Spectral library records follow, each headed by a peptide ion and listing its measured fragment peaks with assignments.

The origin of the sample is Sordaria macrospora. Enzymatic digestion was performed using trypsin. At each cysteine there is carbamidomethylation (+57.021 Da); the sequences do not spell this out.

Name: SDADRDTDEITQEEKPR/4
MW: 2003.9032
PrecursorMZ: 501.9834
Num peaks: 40
157.06 52
175.07 29 a2
203.07 31 b2
215.14 7 internal IT
230.11 11 internal TQ
272.17 24 y2
301.81 6
393.71 6 y6++
400.27 18 y3
488.21 6 internal DRDT
529.31 32 y4
577.94 8 y14+++
603.23 7
658.35 63 y5
674.27 28
732.28 9
768.40 21 y6-H2O
769.39 16 y6-NH3
786.41 47 y6
789.30 12
803.32 64
834.40 12
870.43 7 y7-NH3
876.33 11 b8
887.46 100 y7
915.39 7
916.40 24
918.34 25
999.44 5
1000.54 16 y8
1005.38 10 b9
1017.44 13
1031.43 9
1111.58 8 y9-H2O
1129.59 7 y9
1244.61 8 y10
1784.84 17 y15-H2O
1802.85 73 y15
1899.86 8 y16-H2O
1917.88 27 y16
P(correct): 99%

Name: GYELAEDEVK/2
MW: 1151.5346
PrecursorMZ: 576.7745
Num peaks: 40
84.08 3 imm. K-NH3
86.10 4 imm. L/I
102.06 6 imm. E
129.10 5 y1-H2O
130.09 3 y1-NH3
136.08 28 imm. Y
147.11 9 y1
173.09 1 internal AE-CO
193.10 100 a2
197.13 5
197.20 3
201.09 4 internal AE
215.14 4 internal EL-CO
221.09 45 b2
243.13 1 internal EL
245.08 5 internal ED
246.18 11 y2
265.12 2 internal YE-CO
293.11 2 internal YE
296.16 2 internal ELA-H2O
314.17 2 internal ELA
316.11 3 internal AED
344.15 2 internal DEV
350.13 17 b3
356.11 1 internal EDE-H2O
357.21 4 y3-H2O
374.12 3 internal EDE
375.22 4 y3
429.20 1 internal LAED
445.15 6 internal AEDE
490.25 14 y4
516.23 2
540.23 3
558.24 3
601.28 4 y5-H2O
619.30 16 y5
690.33 39 y6
803.41 35 y7
914.45 7 y8-H2O
932.45 21 y8
P(correct): 99%

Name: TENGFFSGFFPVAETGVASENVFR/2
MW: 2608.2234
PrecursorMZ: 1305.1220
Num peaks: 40
319.14 5 internal NGF
322.19 4 y2
385.15 2
402.16 2 b4
504.21 6
521.23 2
532.21 2 b5-NH3
535.29 5 y4
651.27 2
661.27 2
751.37 6 y6
822.42 13 y7
823.40 3
841.35 2
921.47 2 y8
952.38 4
970.38 3 b9-NH3
978.49 11 y9
1079.55 11 y10
1080.53 7
1208.59 10 y11
1209.57 8
1279.62 24 y12
1378.67 2 y13
1457.73 4 y14-H2O
1475.74 100 y14
1477.72 9
1605.79 2 y15-NH3
1622.81 30 y15
1731.51 2
1769.88 3 y16
1770.85 8
1826.90 8 y17
1827.90 13 y17 M+1
1828.84 2
1912.89 7
1913.93 23 y18
2059.98 3
2060.95 8
2548.52 2
P(correct): 99%

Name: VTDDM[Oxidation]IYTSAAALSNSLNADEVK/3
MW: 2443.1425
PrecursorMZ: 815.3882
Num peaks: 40
173.13 9 a2
201.12 13 b2
246.18 10 y2
357.22 7 y3-H2O
375.23 5 y3
378.10 6 internal DDM[Oxidation]
479.15 7 internal TDDM[Oxidation]
490.25 12 y4
561.29 16 y5
578.21 9 b5
592.23 7
673.29 7 b6-H2O
675.33 37 y6
691.29 18 b6
755.29 6
788.42 31 y7
854.36 18 b7
875.45 35 y8
937.39 8 b8-H2O
955.41 10 b8
972.47 9 y9-NH3
973.46 5
989.49 48 y9
1006.42 37
1024.43 36 b9-H2O
1058.51 6 y10-H2O
1059.50 33 y10-NH3
1076.52 100 y10
1095.46 59 b10-H2O
1113.48 24 b10
1166.50 8 b11-H2O
1172.59 9 y11-NH3
1173.56 6
1184.51 20 b11
1189.61 33 y11
1237.53 8
1243.62 6 y12-NH3
1255.56 13 b12
1256.54 5
1260.64 16 y12
P(correct): 99%